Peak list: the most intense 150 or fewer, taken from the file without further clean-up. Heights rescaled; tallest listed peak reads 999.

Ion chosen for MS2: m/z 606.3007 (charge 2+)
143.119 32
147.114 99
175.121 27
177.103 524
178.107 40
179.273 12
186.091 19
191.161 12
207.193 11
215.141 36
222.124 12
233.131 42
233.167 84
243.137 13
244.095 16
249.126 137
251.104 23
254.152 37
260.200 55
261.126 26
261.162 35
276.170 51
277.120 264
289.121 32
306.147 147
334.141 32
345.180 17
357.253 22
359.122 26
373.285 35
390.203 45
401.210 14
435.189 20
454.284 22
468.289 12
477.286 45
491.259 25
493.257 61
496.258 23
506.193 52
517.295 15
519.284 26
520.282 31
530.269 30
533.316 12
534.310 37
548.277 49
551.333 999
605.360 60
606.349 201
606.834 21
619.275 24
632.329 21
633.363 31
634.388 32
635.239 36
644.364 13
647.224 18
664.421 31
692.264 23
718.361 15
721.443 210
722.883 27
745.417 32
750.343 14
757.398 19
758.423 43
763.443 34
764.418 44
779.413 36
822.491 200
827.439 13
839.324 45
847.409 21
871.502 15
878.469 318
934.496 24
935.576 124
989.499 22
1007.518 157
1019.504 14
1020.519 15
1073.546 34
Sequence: [Carbamidomethyl]-FEDENFILK - probable
Modifications: carbamidomethylation on the N-terminus | Mass error: -0.1 ppm | Explained intensity: 31% | Cleavages seen: 8 of 8 | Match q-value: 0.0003 | Protein match: Peptidyl-prolyl cis-trans isomerase A (PPIA, P62937) | Precursor neutral mass: 1210.587 Da | Order taken from the database: none
Interpreted peaks:
* 147.114 = y1
* 177.103 = a1
* 178.107 = a1 isotope
* 260.200 = y2
* 306.147 = a2
* 334.141 = b2
* 359.122 = internal-DEN
* 373.285 = y3
* 506.193 = internal-DENF
* 634.388 = y5
* 692.264 = b5
* 745.417 = y6-H2O
* 763.443 = y6
* 839.324 = b6
* 878.469 = y7
* 989.499 = y8-H2O
* 1007.518 = y8

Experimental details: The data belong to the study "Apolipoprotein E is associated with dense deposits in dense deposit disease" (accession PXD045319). The sample comes from Homo sapiens. Experimental condition: material: laser-microdissected glomeruli (FFPE kidney biopsy); clinical group: C3 glomerulonephritis. The proteins were cleaved with trypsin.